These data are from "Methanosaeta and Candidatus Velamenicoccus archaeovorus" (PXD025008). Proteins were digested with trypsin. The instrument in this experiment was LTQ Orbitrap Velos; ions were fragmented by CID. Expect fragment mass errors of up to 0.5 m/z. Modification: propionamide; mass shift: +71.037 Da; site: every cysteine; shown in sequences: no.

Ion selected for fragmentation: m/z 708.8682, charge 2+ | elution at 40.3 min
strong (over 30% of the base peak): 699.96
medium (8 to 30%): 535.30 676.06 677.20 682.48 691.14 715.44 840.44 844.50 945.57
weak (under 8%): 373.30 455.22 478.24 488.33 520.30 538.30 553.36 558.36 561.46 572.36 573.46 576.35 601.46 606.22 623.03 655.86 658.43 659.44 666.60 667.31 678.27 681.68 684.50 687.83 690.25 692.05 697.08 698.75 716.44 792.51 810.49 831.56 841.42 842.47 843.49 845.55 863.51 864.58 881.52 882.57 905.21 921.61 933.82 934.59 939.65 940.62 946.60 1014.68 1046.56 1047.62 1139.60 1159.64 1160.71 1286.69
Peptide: QELTTEGGLDVVR
P(correct): 99%
Runners-up: none
Calculated mass: 1415.7256 Da | Mass error: -2.7 ppm | Intensity explained: 45% | Cleavages seen: 9 of 12 | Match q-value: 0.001
Peak labels:
373.30 → y3
455.22 → b4-NH3
488.33 → y4
573.46 → b5
601.46 → y5
658.43 → y6
699.96 → parent-H2O^2
715.44 → y7
716.44 → y7 13C
844.50 → y8
845.55 → y8 13C
945.57 → y9
946.60 → y9 13C
1046.56 → y10
1047.62 → y10 13C
1159.64 → y11
1160.71 → y11 13C